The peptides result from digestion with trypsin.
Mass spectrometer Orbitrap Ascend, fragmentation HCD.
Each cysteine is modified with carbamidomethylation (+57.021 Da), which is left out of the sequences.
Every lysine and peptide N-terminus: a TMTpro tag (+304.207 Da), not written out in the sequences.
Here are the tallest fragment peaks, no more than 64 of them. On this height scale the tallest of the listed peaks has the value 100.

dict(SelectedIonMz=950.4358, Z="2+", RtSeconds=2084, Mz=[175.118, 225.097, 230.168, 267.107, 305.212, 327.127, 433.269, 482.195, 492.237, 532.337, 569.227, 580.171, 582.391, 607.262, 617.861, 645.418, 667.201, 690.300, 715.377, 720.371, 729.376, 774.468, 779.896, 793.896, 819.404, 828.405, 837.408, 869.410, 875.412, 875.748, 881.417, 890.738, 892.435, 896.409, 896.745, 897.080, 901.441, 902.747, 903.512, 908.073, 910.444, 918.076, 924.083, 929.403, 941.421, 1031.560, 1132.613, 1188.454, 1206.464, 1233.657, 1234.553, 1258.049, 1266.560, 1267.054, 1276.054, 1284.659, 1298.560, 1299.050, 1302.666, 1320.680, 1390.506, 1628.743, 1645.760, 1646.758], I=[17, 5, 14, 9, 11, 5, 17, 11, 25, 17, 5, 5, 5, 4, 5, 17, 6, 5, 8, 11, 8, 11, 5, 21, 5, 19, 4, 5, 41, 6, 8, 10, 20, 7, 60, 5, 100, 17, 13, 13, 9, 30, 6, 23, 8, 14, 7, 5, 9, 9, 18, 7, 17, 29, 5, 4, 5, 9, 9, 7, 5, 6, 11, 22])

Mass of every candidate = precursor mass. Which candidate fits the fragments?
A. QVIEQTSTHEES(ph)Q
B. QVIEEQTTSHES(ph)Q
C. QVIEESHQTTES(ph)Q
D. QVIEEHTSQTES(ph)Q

Choice B, QVIEEQTTSHES(ph)Q. Matched fragment ions of the b and y series: 6 for A, 13 for B, 7 for C and 7 for D.

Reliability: 99%
Marked peaks: 580.171 y4; 667.201 y5; 433.269 b1; 532.337 b2; 645.418 b3; 774.468 b4; 903.512 b5; 1031.560 b6; 1132.613 b7; 1233.657 b8; 1320.680 b9; 729.376 b10²⁺; 793.896 b11²⁺; 482.195 y4-H3PO4; 569.227 y5-H3PO4; 1302.666 b9-H2O; 720.371 b10-H2O²⁺; 828.405 b12-H3PO4²⁺; 901.441 parent-H3PO4²⁺; 941.421 parent-H2O²⁺; 305.212 intact tag